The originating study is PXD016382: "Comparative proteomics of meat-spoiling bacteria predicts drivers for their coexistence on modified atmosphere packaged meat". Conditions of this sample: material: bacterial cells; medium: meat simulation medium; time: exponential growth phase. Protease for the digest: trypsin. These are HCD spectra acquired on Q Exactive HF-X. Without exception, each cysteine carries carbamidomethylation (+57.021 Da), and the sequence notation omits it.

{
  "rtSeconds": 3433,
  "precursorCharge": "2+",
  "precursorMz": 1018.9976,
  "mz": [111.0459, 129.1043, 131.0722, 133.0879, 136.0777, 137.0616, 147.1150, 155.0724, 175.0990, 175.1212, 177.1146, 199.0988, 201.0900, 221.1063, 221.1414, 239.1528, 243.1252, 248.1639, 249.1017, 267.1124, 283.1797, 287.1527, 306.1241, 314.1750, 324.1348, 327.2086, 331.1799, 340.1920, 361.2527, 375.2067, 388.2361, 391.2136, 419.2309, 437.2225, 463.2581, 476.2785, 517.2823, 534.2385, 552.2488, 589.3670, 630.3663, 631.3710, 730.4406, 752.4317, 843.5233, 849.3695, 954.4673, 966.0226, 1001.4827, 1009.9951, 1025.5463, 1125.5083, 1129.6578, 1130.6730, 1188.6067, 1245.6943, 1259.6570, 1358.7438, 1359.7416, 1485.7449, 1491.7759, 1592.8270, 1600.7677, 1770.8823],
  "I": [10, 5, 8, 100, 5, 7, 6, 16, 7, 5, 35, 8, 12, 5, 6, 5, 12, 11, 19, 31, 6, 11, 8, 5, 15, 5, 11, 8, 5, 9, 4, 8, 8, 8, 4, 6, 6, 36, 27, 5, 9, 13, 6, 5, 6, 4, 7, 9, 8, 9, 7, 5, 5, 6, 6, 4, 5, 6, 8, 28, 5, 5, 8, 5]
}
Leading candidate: EHGLDPEAYSWYLDITK
Confidence: 0.99
Modifications: none; Precursor mass error: +13.7 ppm; Share of listed intensity explained: 39%; Bond coverage: 14 of 16; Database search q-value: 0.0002; Precursor neutral mass: 2035.981 Da; Residues the ladder does not order: P6-E7, S10-W11
Fragment annotation: 129.1043 y1-H2O | 136.0777 imm Y | 147.1150 y1 | 248.1639 y2 | 249.1017 b2-H2O | 267.1124 b2 | 306.1241 b3-H2O | 324.1348 b3 | 361.2527 y3 | 437.2225 b4 | 476.2785 y4 | 534.2385 b5-H2O | 552.2488 b5 | 589.3670 y5 | 752.4317 y6 | 954.4673 y16²⁺ | 1009.9951 p-H2O²⁺ | 1025.5463 y8 | 1188.6067 y9 | 1259.6570 y10 | 1485.7449 y12 | 1600.7677 y13 | 1770.8823 y15